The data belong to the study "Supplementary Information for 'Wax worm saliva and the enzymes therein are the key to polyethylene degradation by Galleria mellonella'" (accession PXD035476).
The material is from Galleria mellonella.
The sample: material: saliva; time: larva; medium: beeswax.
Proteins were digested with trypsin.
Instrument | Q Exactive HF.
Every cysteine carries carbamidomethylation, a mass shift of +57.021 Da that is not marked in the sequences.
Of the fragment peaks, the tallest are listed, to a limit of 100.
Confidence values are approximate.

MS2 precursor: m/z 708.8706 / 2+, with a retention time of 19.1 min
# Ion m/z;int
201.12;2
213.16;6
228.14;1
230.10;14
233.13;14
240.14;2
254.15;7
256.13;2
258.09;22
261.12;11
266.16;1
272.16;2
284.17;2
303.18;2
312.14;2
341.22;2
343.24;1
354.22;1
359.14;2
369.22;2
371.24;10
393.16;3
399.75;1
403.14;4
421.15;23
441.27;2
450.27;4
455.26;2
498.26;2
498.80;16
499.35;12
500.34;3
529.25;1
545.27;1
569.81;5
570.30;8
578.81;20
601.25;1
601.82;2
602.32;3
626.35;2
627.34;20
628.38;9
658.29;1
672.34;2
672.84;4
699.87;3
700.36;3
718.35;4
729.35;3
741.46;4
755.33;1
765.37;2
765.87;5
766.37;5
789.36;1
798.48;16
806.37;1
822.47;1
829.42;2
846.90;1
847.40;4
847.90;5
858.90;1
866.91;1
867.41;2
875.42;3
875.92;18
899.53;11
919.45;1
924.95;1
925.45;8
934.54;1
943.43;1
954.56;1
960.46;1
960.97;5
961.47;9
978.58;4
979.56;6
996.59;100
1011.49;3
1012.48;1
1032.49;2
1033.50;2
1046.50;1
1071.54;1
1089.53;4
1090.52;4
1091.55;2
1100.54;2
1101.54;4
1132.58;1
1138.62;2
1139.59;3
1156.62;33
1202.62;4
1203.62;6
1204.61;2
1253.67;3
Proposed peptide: YPCPTGIEKPVR
Confidence in the match: almost certain
Alternative assignments: nothing close
Modified residues: only the fixed ones
Precursor mass error: +2.5 ppm
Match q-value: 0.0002
Protein match: Apolipophorin isoform X1 (LOC113521068, A0A6J1X726)
Position in protein: 103-114
Protein's organism: Galleria mellonella
Labelled peaks: y3 371.24, y5 628.38, y6 741.46, y7 798.48, y7++ 399.75, y8 899.53, y8++ 450.27, y9 996.59, y9++ 498.80, y10 1156.62, y10++ 578.81, y11 1253.67, y11++ 627.34, b2 261.12, b3 421.15, b7 789.36, b9 1046.50, y3-NH3 354.22, y8-H2O++ 441.27, y9-H2O 978.58, y9-NH3 979.56, y10-NH3 1139.59, y10-H2O++ 569.81, y10-NH3++ 570.30, b3-H2O 403.14, a2 233.13, a3 393.16, precursor-H2O++ 699.87, precursor-NH3++ 700.36, internal PC-CO 230.10, internal TGI-H2O 254.15, internal PTG 256.13, internal PC 258.09, internal TGI 272.16, internal CPT 359.14, internal PTGI 369.22, internal PTGIE 498.26